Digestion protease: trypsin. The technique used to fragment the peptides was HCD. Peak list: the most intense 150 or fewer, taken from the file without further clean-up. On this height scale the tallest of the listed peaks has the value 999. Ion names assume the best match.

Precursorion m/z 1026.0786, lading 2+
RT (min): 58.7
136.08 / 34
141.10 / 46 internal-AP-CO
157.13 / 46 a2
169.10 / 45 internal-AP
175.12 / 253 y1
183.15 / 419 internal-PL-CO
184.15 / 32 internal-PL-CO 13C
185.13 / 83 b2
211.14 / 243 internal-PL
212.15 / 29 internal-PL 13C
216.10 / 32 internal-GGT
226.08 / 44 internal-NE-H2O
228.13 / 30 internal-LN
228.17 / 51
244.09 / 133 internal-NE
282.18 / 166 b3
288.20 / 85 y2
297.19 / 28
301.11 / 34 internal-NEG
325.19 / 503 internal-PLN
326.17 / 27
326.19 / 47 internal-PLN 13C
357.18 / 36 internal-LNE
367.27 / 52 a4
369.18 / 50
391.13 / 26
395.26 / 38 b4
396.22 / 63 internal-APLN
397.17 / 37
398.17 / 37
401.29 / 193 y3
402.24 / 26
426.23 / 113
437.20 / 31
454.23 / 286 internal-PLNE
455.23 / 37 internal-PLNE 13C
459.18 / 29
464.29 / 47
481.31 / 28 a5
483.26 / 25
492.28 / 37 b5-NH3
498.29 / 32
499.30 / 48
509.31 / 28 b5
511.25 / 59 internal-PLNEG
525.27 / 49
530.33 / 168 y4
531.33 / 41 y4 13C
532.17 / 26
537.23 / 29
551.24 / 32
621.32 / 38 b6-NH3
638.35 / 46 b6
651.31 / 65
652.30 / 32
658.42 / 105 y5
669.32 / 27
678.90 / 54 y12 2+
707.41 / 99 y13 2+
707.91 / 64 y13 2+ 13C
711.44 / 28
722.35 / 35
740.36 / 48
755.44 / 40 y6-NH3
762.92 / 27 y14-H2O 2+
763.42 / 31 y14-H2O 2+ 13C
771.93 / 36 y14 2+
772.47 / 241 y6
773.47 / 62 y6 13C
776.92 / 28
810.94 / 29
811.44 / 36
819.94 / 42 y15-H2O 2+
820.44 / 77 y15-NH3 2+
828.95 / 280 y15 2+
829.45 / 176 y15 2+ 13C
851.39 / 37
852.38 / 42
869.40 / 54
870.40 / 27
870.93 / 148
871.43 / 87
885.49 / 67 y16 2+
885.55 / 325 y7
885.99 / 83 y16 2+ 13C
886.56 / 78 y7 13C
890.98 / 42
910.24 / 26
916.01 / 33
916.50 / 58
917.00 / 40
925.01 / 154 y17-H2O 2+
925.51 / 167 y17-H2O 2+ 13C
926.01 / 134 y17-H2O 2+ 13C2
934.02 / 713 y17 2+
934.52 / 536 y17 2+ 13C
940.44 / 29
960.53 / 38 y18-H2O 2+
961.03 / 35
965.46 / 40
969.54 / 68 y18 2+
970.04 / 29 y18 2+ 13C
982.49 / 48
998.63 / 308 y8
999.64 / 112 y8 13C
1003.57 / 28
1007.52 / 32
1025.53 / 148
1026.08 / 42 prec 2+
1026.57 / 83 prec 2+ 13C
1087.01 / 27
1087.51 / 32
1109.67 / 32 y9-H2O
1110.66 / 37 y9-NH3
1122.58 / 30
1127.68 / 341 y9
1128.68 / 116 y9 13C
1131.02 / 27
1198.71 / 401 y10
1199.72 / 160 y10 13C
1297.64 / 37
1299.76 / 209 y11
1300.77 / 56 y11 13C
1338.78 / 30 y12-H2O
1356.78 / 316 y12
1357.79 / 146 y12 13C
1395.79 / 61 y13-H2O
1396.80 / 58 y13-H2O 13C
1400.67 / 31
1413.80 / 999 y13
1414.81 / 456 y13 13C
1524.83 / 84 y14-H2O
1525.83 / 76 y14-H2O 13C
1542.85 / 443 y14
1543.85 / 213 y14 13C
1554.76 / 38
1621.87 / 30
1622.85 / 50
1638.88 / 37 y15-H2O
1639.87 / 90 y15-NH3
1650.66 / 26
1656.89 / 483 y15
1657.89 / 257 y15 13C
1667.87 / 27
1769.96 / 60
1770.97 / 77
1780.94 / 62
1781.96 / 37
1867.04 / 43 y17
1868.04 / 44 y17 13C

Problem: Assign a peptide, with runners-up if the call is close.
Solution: LAPLNEGGTAELLNKEILR, very high

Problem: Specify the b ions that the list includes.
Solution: b2, b3, b4, b5 and b6.

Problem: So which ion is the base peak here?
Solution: m/z 1413.80 is labelled y13, which refers to the last 13 residues (GGTAELLNKEILR), charge 1+.

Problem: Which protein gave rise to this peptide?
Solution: Leucine zipper transcription factor-like protein 1 (LZTFL1, Q9NQ48), residues 138 to 156.